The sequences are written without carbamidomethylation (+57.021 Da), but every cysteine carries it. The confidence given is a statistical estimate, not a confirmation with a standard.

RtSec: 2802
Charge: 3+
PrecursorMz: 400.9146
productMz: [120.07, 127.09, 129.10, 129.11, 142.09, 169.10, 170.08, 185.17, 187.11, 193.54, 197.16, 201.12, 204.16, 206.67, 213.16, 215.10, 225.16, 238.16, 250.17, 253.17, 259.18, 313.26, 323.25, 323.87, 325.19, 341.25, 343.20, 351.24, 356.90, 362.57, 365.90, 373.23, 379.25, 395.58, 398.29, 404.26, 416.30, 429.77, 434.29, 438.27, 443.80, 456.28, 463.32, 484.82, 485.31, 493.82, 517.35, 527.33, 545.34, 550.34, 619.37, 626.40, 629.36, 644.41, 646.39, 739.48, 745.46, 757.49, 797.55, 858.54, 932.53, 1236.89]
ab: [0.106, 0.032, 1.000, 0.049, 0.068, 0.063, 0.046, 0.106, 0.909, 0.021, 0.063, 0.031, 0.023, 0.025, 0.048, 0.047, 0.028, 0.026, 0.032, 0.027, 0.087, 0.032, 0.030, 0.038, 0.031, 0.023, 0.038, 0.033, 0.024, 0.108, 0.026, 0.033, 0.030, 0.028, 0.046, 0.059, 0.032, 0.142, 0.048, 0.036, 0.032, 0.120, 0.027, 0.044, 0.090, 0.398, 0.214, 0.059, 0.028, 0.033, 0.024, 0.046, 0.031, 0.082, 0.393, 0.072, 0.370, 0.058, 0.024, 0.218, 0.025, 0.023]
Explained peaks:
  120.07 y1
  185.17 internal LV-CO
  187.11 a2
  213.16 internal LV
  215.10 b2
  250.17 y4-H2O++
  259.18 y4++
  325.19 b3-H2O
  341.25 internal VKL
  343.20 b3
  362.57 y9+++
  373.23 y6++
  398.29 internal LRK
  404.26 y3
  429.77 y7++
  438.27 b4-H2O
  456.28 b4
  484.82 y8-H2O++
  485.31 y8-NH3++
  493.82 y8++
  517.35 y4
  527.33 internal ELRK
  629.36 y5-NH3
  646.39 y5
  745.46 y6
  858.54 y7
Assignment: DVKLVELRKT
Estimated confidence: 99%
PTMs: none
Calculated monoisotopic mass: 1199.7238 Da
Share of listed intensity explained: 62%
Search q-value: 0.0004
From protein: [histone H3]-dimethyl-L-lysine(36) demethylase (LOC113502805, A0A7E5WHS6)
Residues: 999-1008
Residues whose order the peaks leave open: R8-K9

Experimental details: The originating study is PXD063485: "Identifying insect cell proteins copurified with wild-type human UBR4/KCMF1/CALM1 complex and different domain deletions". The biological source of the sample is Trichoplusia ni. Human UBR4/KCMF1/CALM1 E4 ubiquitin ligase complexes (wild type and deletions of the KCMF1 ZZ-DZB domain, the UBR4 BS2 domain or the UBR4 UBL domain) were purified from insect cells. LC-MS identified insect proteins that copurify with the complexes, looking for proteins lost on domain deletion. Digests with three proteases were used to map the native N-termini of the copurified proteins. Each run is a combined search result covering several complex variants. Protease: Asp-N. The spectra come from Orbitrap Exploris 480, and fragmentation was by HCD.